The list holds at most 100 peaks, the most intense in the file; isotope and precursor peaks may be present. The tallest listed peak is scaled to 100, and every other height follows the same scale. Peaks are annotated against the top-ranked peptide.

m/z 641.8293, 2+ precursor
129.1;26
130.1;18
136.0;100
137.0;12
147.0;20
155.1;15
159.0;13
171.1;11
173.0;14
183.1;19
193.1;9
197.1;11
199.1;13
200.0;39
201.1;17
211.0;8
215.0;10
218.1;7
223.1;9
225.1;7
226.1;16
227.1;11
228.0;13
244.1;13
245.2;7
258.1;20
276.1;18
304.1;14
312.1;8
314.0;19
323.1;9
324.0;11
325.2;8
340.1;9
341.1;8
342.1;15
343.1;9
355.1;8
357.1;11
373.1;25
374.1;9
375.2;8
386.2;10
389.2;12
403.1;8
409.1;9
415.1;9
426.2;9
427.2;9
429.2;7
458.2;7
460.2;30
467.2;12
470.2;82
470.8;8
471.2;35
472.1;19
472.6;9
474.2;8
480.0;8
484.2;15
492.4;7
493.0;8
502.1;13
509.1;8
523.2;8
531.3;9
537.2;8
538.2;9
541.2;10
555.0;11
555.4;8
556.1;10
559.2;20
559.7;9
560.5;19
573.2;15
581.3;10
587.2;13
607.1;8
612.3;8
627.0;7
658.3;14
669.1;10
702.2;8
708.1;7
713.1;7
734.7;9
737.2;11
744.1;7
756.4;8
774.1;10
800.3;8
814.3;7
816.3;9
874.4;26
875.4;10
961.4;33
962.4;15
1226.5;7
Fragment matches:
- y1 +K, 147.0
- y2 +E, 276.1
- y3 +L, 389.2
- y4 +A, 460.2
- y5 +V, 559.2
- y6 +V, 658.3
- y8 +TD, 874.4
- y9 +S, 961.4
- b2 +TG, 159.0
- b4 +YS, 409.1
- y2-H2O, 258.1
- b3-H2O, 304.1
- b6-H2O, 607.1
- imm(Y), 136.0
- y8 13C, 875.4
- y9 13C, 962.4
Plausible peptides: {"TGYSTDVVALEK": 0.99}
Chemical formula: C56H91N13O21 | Theoretical neutral mass: 1281.6452 Da | Precursor error: -0.9 ppm | Share of listed intensity explained: 26% | Bond coverage: 9 of 11 | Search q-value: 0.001 | Protein's organism: Trichodesmium erythraeum | Neutral mass: 1281.644 Da | Order taken from the database: T1-G2, T5-D6

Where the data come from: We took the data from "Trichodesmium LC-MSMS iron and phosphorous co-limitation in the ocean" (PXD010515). Taxonomy: Trichodesmium erythraeum IMS101. Sample conditions: strain: IMS101. Protein cleavage by trypsin. The mass spectrometer used for acquisition was Orbitrap Fusion. MS2 resolution: low (0.5 m/z tolerance).